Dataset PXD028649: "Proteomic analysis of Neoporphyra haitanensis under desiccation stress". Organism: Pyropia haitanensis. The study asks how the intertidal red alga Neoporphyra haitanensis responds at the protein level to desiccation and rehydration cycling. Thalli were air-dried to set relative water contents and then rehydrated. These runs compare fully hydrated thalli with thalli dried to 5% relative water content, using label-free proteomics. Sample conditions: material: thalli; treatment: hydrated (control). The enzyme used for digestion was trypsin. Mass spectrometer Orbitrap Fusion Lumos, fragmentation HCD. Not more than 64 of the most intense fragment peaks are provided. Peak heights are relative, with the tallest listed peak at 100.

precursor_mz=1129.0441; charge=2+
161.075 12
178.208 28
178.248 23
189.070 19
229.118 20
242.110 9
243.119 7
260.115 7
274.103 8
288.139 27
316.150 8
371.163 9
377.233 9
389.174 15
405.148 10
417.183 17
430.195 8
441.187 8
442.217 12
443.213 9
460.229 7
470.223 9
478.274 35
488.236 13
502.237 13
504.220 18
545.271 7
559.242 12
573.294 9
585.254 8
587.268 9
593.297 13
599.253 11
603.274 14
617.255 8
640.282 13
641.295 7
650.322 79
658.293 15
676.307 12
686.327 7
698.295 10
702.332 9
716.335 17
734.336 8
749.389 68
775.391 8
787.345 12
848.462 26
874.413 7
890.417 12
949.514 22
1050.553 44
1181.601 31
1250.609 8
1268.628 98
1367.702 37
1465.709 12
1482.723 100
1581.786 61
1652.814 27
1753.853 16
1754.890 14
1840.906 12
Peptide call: GMVESTAVDVSMTTVVGDTMVK
Assignment confidence: almost certain, 99%
Formula: C93H161N23O35S3
Precursor mass error: +2.2 ppm
Bond coverage: 17 of 21
Source protein: Uncharacterized protein (I4F81_009581, A0ACC3CAQ7)
Position in protein: 362-383
Measured neutral mass: 2256.074 Da
Matched peaks: 478.274 [y4], 593.297 [y5], 650.322 [y6], 749.389 [y7], 848.462 [y8], 949.514 [y9], 1050.553 [y10], 1181.601 [y11], 1268.628 [y12], 1367.702 [y13], 1482.723 [y14], 1581.786 [y15], 1652.814 [y16], 1753.853 [y17], 1840.906 [y18], 189.070 [b2], 288.139 [b3], 417.183 [b4], 504.220 [b5], 676.307 [b7], 1250.609 [y12-H2O], 1465.709 [y14-NH3], 658.293 [b7-H2O], 161.075 [a2], 229.118 [VE internal], 274.103 [GDT internal], 316.150 [VES internal], 405.148 [GDTM internal]